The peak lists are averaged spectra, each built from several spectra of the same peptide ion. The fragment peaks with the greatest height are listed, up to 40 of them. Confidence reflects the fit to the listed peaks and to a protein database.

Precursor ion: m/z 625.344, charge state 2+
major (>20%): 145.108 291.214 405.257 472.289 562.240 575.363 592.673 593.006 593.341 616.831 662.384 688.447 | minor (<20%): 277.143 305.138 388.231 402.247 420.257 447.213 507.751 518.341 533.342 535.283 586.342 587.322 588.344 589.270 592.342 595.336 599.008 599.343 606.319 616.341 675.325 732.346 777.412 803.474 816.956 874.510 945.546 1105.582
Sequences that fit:
1. [+144.1021]-C[+57.0215]AADLGLNK[+144.1021] [99%]
Mods: an iTRAQ 4-plex tag on the N-terminus, carbamidomethylation on C1 and an iTRAQ 4-plex tag on K9
Monoisotopic mass: 1248.6740 Da
Bond coverage: 8 of 8
Residues whose order the peaks leave open: none
Fragment annotation:
  145.11 cleaved tag
  277.14 a1
  291.21 y1
  305.14 b1
  388.23 y2-NH3
  405.26 y2
  447.21 b3
  518.34 y3
  562.24 b4
  575.36 y4
  616.34 prec-H2O^2+
  616.83 prec-NH3^2+
  675.33 b5
  688.45 y5
  732.35 b6
  803.47 y6
  874.51 y7
  945.55 y8

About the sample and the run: The sample was sourced from Plasmodium falciparum. How were the ions fragmented? By HCD.